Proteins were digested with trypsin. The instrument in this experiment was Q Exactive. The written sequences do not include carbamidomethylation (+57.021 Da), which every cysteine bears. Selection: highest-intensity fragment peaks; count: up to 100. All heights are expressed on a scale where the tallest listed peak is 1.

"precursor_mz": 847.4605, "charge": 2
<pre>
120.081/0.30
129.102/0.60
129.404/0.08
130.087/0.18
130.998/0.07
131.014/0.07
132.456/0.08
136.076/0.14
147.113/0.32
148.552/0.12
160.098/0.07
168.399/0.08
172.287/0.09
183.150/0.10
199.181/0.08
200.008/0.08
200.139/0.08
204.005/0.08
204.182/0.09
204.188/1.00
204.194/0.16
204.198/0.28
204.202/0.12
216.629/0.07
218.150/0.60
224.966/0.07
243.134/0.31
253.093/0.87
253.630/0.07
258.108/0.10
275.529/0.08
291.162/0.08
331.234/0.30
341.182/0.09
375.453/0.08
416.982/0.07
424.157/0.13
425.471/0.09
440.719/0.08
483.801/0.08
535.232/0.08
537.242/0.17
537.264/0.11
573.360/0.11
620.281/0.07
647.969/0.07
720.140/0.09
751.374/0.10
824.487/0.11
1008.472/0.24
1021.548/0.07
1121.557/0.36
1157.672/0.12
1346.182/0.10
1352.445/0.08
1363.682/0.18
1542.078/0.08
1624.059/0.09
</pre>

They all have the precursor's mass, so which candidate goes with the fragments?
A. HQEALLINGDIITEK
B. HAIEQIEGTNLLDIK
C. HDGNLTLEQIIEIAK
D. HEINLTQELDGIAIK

C fits best. The counts of b and y ions that match are 1 for A, 1 for B, 12 for C and 3 for D.

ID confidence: 99%
Peak labels: {"253.09": "b2", "129.10": "y1-H2O", "218.15": "y2", "1121.56": "b10", "147.11": "y1", "331.23": "y3", "1008.47": "b9", "130.09": "y1-NH3", "1363.68": "b12", "537.24": "b5", "424.16": "b4", "1157.67": "y10", "573.36": "y5", "751.37": "b7", "200.14": "y2-H2O", "620.28": "b6-H2O"}